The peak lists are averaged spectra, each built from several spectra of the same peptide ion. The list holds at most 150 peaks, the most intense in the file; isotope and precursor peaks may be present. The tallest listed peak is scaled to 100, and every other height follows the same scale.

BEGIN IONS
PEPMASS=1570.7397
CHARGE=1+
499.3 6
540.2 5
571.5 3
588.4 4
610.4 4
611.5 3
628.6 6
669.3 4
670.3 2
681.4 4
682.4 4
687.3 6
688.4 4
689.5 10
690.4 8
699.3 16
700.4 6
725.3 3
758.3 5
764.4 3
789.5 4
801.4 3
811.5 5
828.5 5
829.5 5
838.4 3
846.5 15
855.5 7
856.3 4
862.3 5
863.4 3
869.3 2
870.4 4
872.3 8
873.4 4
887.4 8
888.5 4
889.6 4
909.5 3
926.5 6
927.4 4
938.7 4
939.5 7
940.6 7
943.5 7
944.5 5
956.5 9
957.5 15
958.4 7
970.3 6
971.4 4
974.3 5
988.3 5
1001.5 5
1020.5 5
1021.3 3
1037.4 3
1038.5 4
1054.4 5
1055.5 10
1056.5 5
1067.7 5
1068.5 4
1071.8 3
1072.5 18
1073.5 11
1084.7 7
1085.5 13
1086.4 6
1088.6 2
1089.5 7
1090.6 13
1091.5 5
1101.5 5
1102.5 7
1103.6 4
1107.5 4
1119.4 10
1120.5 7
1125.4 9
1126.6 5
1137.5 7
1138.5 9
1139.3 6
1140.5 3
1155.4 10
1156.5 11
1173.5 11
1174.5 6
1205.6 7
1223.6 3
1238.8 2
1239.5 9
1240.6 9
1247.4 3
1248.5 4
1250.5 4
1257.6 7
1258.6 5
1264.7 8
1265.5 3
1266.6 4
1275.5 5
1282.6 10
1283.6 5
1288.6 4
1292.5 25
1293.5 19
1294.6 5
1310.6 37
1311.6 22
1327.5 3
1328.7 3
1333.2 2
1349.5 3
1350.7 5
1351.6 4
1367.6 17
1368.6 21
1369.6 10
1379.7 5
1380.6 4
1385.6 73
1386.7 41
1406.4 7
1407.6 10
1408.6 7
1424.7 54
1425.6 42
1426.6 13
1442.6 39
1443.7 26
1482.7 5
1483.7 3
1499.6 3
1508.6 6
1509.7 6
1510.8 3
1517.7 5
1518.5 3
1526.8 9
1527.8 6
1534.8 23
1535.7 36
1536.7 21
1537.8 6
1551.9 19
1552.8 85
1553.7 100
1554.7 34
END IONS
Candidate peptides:
- ANPWQQFAETHNK, very high
Modified residues: none
Chemical formula: C70H99N21O21
Explained intensity: 46%
Bond coverage: 7 of 12
Protein's organism: Escherichia coli
Residues the ladder does not order: A1-N2, P3-Q6, A8-E9
Fragment ions:
| m/z | ion |
|---|---|
| 1553.7 | prec-17 |
| 1552.8 | prec-18 |
| 1385.6 | y11 |
| 1424.7 | b12 |
| 1425.6 | b12 iso1 |
| 1386.7 | y11 iso1 |
| 1310.6 | b11 |
| 1292.5 | b11-18 |
| 1311.6 | b11 iso1 |
| 1368.6 | y11-17 |
| 1293.5 | b11-18 iso1 |
| 1072.5 | b9 |
| 1367.6 | y11-18 |
| 699.3 | y6 |
| 846.5 | y7 |
| 957.5 | y8-17 |
| 1085.5 | y9-17 |
| 1073.5 | b9 iso1 |
| 1173.5 | b10 |
| 1282.6 | a11 |
| 1369.6 | y11-17 iso1 |
| 1155.4 | b10-18 |
| 956.5 | y8-18 |
| 958.4 | y8-17 iso1 |
| 1174.5 | b10 iso1 |
| 1086.4 | y9-17 iso1 |
| 700.4 | y6 iso1 |

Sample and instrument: The material is from Escherichia coli. Fragmentation type: CID. The fragment scans are low resolution (about ±0.5 m/z).